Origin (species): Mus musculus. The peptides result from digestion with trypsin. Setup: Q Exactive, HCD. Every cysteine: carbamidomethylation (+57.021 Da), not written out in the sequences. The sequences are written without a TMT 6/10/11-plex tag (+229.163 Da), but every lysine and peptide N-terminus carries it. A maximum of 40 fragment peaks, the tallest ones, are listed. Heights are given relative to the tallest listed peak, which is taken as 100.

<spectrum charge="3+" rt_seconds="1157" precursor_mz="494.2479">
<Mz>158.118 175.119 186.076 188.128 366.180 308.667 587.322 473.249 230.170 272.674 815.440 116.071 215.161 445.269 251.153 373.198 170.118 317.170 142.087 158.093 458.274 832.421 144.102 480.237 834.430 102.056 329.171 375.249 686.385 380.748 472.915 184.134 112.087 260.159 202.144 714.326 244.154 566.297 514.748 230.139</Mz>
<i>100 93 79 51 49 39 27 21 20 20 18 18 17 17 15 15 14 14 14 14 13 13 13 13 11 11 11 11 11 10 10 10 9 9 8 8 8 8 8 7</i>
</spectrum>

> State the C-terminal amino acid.
R, arginine.

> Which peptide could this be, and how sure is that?
RDDDVESIM(ox)R (confidence 98%)

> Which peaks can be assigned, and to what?
175.119: y1
366.180: b4 2+
308.667: b3 2+
230.170: tag ion
251.153: b2 2+
158.093: y1-NH3
458.274: y4-CH4SO
480.237: b6 2+
102.056: imm E
686.385: y6-CH4SO
472.915: precursor-CH4SO 3+
112.087: imm R-NH3
714.326: b4-NH3
514.748: b7-H2O 2+

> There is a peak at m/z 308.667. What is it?
It is b3 2+ at m/z 308.667: the first 3 residues (RDD), charge 2+.